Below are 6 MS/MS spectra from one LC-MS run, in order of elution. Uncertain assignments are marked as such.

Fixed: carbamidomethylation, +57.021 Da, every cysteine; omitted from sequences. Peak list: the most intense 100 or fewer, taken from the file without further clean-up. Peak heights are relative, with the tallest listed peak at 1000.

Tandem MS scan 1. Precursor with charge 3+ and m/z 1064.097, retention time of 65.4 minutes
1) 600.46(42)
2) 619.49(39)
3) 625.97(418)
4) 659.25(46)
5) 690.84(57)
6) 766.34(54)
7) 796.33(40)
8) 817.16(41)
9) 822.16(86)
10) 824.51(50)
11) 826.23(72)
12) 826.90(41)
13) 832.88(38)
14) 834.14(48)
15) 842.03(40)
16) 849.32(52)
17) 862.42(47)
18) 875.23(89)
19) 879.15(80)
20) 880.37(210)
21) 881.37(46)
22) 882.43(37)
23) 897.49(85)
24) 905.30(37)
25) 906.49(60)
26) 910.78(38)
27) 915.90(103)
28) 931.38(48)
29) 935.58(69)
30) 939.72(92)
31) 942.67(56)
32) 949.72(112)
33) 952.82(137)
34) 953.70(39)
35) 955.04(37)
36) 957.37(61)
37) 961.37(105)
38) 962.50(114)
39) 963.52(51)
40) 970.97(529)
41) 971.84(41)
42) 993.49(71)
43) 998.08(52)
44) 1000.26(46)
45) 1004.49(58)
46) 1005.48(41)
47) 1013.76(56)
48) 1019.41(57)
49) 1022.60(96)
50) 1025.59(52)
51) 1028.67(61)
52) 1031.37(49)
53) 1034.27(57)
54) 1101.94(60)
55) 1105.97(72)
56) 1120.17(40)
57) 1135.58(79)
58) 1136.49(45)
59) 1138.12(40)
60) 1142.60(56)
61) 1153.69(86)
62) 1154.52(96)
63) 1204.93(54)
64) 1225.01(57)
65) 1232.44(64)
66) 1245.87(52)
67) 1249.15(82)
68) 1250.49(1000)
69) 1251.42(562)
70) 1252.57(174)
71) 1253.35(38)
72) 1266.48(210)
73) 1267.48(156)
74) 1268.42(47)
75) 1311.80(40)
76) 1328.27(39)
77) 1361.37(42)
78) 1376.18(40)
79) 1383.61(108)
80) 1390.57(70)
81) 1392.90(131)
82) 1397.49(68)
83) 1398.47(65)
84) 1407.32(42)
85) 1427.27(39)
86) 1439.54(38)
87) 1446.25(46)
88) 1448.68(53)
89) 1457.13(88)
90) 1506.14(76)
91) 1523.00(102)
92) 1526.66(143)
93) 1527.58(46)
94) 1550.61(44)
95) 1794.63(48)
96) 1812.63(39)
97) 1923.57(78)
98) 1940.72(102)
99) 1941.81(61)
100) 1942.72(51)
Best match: RQEEDCTFSIMENN[+0.9840]GQPCINDDEEMK
Confidence in the match: 0.85
Other contenders: RQEEDCTFSIMENNGQ[+0.9840]PCINDDEEMK [0.05]
Too few site-determining ions to place the modification firmly.
Backbone bonds with an ion: 13 of 25; Organism: Homo sapiens; Stretches of unproven order: R1-I10, N14-G15, P17-C18
Identified fragments, assuming the first: 625.97 -> y10++ | 766.34 -> y6 | 832.88 -> y14++ | 862.42 -> y7-H2O | 880.37 -> y7 | 881.37 -> y7 M+1 | 897.49 -> y15++ | 970.97 -> b16++ | 993.49 -> y8 | 1153.69 -> b9 or y9 | 1250.49 -> y10 | 1251.42 -> y10 M+1 | 1266.48 -> b10 | 1267.48 -> b10 M+1 | 1328.27 -> b22++ | 1383.61 -> b23-H2O++ | 1392.90 -> b23++ | 1397.49 -> b11 | 1398.47 -> b11 M+1 | 1457.13 -> b24++ | 1523.00 -> b25++ | 1526.66 -> b12 | 1527.58 -> b12 M+1 | 1550.61 -> y13 | 1812.63 -> b15 | 1940.72 -> b16 | 1941.81 -> b16 M+1

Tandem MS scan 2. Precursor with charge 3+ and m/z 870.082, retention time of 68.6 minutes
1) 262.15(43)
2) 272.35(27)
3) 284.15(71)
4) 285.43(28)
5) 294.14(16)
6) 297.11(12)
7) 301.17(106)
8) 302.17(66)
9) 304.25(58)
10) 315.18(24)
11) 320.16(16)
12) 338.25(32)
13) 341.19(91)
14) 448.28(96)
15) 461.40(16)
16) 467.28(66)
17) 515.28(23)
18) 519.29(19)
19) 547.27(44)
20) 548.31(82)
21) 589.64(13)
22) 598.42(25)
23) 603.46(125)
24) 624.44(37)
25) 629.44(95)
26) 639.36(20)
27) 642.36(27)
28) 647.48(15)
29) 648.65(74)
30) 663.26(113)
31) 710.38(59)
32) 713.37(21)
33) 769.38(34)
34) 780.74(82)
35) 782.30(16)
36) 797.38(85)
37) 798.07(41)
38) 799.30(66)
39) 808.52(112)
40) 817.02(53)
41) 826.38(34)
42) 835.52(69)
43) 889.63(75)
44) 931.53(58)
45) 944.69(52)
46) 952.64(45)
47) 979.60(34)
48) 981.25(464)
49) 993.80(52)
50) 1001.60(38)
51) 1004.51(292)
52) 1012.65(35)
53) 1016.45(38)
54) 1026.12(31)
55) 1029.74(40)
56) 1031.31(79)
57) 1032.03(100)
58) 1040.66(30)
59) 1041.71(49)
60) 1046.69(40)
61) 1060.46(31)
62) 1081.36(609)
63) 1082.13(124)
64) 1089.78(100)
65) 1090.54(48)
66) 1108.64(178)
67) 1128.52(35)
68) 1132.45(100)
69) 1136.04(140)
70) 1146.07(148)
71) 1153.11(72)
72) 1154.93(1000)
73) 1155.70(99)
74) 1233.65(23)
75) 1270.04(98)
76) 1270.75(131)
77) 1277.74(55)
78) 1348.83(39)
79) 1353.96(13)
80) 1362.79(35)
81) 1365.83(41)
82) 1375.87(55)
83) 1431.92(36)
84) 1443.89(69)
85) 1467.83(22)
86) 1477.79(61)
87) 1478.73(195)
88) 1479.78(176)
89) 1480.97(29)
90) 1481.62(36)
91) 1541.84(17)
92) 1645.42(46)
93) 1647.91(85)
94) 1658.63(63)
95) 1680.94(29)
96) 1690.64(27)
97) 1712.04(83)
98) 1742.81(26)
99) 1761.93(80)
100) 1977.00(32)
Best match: YHFVTPLTSMVVTKPEDN[+0.9840]EDER
Confidence in the match: 0.98
Backbone bonds with an ion: 11 of 21; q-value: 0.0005; Organism: Homo sapiens; Stretches of unproven order: Y1-H2, P6-S9, M10-V12, P15-D17, E19-D20, E21-R22
Identified fragments: 301.17 -> b2 | 304.25 -> y2 | 448.28 -> b3 | 547.27 -> b4 | 548.31 -> y4 | 663.26 -> y5 | 931.53 -> a8 | 981.25 -> y17++ | 1004.51 -> y8 | 1046.69 -> b9 | 1081.36 -> y19++ | 1132.45 -> y9 | 1153.11 -> b20++ | 1154.93 -> y20++ | 1233.65 -> y10 | 1375.87 -> b12

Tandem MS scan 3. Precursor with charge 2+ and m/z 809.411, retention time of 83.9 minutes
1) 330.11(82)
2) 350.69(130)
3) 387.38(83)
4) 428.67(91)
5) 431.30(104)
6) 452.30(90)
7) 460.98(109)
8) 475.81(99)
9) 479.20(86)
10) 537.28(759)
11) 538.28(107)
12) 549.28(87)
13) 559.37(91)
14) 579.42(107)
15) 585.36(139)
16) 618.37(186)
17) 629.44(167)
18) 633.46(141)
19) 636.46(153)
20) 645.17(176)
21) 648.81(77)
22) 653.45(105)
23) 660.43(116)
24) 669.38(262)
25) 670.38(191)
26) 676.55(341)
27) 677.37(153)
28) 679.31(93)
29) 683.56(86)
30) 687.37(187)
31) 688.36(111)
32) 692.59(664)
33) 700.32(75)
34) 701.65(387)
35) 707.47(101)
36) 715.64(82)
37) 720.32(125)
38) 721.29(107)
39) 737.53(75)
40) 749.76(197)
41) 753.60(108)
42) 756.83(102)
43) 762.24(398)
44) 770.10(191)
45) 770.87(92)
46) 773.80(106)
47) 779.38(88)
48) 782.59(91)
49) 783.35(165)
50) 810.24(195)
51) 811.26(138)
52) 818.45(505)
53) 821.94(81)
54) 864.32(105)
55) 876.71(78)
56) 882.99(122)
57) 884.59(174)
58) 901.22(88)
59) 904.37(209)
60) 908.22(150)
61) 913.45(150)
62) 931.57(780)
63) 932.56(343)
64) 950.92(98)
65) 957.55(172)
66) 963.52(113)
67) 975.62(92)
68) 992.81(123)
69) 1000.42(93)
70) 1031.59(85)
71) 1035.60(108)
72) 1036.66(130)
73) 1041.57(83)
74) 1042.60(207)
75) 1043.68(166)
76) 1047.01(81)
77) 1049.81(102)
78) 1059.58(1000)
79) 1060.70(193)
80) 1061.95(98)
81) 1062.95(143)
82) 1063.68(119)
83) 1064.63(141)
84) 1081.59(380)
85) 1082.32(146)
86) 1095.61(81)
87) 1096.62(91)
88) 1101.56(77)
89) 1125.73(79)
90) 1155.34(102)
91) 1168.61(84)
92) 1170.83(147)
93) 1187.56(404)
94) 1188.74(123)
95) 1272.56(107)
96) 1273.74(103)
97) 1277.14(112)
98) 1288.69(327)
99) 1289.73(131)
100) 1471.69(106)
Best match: SELTQQLN[-17.0265]ALFQDK
Confidence in the match: 0.70
Other contenders: something unlisted [0.30]
Identified fragments: 330.11 -> b3 | 431.30 -> b4 | 537.28 -> y4 | 538.28 -> y4 M+1 | 559.37 -> b5 | 669.38 -> b6-H2O | 687.37 -> b6 | 692.59 -> y12-H2O++ | 701.65 -> y12++ | 818.45 -> y7 | 931.57 -> y8 | 932.56 -> y8 M+1 | 1041.57 -> y9-H2O | 1042.60 -> y9-NH3 | 1043.68 -> y9-NH3 M+1 | 1059.58 -> y9 | 1060.70 -> y9 M+1 | 1081.59 -> b10 | 1187.56 -> y10 | 1188.74 -> y10 M+1 | 1288.69 -> y11 | 1289.73 -> y11 M+1 | 1471.69 -> b13

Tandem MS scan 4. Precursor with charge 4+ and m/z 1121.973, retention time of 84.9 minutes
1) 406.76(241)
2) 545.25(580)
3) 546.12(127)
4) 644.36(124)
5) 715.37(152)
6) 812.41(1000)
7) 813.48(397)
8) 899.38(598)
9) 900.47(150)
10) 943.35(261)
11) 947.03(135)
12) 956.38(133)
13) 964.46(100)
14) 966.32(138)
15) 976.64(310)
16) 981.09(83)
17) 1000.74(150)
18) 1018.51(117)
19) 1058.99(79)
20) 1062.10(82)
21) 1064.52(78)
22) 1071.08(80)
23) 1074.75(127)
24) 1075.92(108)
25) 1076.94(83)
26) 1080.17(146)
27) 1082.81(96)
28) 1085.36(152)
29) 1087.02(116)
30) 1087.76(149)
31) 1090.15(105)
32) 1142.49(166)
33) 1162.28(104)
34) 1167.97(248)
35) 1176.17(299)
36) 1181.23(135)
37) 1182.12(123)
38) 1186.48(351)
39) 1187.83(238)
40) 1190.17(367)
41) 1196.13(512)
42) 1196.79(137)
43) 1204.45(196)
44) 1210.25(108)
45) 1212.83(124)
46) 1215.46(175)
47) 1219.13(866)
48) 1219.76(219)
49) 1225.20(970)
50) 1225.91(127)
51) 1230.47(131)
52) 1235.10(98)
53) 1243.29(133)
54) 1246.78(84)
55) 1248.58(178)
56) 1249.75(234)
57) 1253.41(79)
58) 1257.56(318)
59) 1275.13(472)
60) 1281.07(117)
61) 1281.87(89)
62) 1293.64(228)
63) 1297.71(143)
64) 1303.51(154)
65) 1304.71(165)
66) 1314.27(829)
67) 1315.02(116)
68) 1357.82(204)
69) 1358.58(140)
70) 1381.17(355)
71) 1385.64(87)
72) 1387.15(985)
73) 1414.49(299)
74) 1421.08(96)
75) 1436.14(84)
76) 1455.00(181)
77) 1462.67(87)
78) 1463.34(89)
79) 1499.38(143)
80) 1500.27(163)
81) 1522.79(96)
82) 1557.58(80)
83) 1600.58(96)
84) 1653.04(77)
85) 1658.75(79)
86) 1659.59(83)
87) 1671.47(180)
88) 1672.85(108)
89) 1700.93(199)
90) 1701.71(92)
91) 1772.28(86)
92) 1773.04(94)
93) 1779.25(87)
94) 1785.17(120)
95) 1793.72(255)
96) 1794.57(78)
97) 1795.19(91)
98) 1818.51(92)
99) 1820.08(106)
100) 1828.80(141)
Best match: YYSYYCDEHFETPSGSYWDHIHCTQDGWSPAVPCLR isolated at M+1
Confidence in the match: 0.90
Backbone bonds with an ion: 16 of 35; Organism: Homo sapiens; Stretches of unproven order: Y1-S3, Y5-E11, P13-S16, W18-D19, H20-T24, P33-R36
Identified fragments: 406.76 -> y7++ | 545.25 -> y4 | 546.12 -> y4 M+1 | 644.36 -> y5 | 715.37 -> y6 | 812.41 -> y7 | 813.48 -> y7 M+1 | 899.38 -> y8 | 900.47 -> y8 M+1 | 976.64 -> y25+++ | 1085.36 -> y9 | 1142.49 -> y10 | 1167.97 -> y19++ | 1225.91 -> b19++ | 1249.75 -> y20++ | 1253.41 -> a9 | 1257.56 -> y11 | 1303.51 -> y32+++ | 1314.27 -> b32+++ | 1357.82 -> y33+++ | 1385.64 -> y12 | 1557.58 -> b11 | 1658.75 -> b12 | 1659.59 -> b12 M+1

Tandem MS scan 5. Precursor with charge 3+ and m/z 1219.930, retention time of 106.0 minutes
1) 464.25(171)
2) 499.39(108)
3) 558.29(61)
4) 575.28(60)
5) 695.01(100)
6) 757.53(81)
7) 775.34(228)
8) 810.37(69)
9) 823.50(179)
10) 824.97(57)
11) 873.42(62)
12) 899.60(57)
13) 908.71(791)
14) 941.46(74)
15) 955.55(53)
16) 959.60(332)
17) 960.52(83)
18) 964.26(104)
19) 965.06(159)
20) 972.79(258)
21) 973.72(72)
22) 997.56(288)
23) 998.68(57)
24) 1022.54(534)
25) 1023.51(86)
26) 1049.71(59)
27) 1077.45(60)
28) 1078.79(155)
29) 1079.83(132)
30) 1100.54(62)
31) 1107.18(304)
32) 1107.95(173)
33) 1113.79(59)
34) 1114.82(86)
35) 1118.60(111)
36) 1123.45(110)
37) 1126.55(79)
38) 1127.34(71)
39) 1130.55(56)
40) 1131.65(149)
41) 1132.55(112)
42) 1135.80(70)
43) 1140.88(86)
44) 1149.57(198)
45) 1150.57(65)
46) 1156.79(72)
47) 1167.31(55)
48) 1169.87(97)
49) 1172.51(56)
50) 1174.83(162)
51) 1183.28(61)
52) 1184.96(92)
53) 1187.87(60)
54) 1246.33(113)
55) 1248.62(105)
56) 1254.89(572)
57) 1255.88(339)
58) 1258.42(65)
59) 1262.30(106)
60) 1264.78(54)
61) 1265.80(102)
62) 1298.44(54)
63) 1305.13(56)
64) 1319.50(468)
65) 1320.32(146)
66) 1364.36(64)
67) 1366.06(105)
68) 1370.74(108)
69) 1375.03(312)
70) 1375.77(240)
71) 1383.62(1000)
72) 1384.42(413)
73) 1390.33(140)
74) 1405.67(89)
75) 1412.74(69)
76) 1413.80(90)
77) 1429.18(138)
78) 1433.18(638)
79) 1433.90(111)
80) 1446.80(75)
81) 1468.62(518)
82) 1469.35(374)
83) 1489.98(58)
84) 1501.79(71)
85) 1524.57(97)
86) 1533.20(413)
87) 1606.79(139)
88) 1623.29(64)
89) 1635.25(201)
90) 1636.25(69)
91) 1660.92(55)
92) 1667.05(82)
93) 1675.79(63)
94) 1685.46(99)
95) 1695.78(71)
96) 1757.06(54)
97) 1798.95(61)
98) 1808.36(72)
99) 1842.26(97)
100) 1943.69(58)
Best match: ECVGFEAVQEVPVGLVQPASATLYDYYN[+0.9840]PERR
Confidence in the match: 0.55
Other contenders: ECVGFEAVQEVPVGLVQ[+0.9840]PASATLYDYYNPERR [0.30]; something unlisted [0.15]
Too few site-determining ions to place the modification firmly.
Identified fragments, assuming the first: 775.34 -> b7-H2O | 824.97 -> y13++ | 972.79 -> y16++ | 1022.54 -> y17++ | 1149.57 -> b10 | 1150.57 -> b10 M+1 | 1246.33 -> y22-H2O++ | 1248.62 -> b11 | 1254.89 -> y22++ | 1319.50 -> y23++ | 1383.62 -> y24++ | 1433.18 -> y25++ | 1468.62 -> y26++ | 1501.79 -> b14 | 1533.20 -> y27++ | 1606.79 -> y28++ | 1635.25 -> y29++ | 1675.79 -> y30-H2O++ | 1695.78 -> b16-H2O | 1798.95 -> y15-H2O

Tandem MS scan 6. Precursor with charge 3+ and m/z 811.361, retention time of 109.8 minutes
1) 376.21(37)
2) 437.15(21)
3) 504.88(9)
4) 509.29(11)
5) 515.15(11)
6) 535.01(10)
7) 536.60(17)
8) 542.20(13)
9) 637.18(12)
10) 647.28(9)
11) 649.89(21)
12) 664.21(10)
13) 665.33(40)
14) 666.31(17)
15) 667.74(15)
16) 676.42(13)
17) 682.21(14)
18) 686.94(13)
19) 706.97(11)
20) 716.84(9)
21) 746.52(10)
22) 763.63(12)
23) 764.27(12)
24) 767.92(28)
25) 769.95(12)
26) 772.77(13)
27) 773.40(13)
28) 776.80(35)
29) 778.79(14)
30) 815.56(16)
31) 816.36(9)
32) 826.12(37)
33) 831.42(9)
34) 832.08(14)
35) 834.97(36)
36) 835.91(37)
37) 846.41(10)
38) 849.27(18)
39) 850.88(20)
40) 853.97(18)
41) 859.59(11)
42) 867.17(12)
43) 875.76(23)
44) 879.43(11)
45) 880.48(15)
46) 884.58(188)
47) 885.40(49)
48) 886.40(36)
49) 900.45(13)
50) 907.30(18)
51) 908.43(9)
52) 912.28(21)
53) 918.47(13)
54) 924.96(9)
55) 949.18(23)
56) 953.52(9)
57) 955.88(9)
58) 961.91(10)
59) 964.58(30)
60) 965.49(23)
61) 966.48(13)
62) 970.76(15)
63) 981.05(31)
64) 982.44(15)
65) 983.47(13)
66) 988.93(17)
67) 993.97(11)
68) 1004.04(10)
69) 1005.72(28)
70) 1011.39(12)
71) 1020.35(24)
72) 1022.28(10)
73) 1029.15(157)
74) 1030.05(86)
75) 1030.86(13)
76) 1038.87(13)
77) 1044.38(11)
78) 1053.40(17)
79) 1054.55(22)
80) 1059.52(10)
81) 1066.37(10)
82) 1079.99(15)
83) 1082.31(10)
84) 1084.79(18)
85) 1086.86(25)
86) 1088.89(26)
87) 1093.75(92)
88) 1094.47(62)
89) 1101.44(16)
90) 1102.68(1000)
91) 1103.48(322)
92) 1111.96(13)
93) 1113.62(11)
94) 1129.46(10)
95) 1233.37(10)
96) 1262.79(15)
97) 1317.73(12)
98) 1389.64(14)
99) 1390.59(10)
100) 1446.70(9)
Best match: N[+0.9840]GQWNDVPCSTSHLAVCEFPI
Confidence in the match: 0.60
Other contenders: something unlisted [0.40]
Identified fragments: 376.21 -> y3 | 665.33 -> y5 | 666.31 -> y5 M+1 | 834.97 -> b15++ | 884.58 -> b16++ | 912.28 -> b8 | 1029.15 -> b18++ | 1093.75 -> b19-H2O++ | 1102.68 -> b19++

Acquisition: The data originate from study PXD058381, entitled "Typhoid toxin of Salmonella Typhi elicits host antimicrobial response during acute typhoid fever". Origin (species): Homo sapiens. Plasma immunodepleted of 14 abundant proteins (MARS-14), acetone precipitated, S-Trap trypsin digestion; nanoLC (125 min gradient, C18) on Orbitrap Elite, label-free quantification with MaxQuant. Conditions of this sample: material: blood plasma, immunodepleted of 14 abundant proteins. The peptides come from proteins digested with trypsin. Recorded with CID fragmentation (instrument: LTQ Orbitrap Elite). MS2 resolution: low (0.5 m/z tolerance).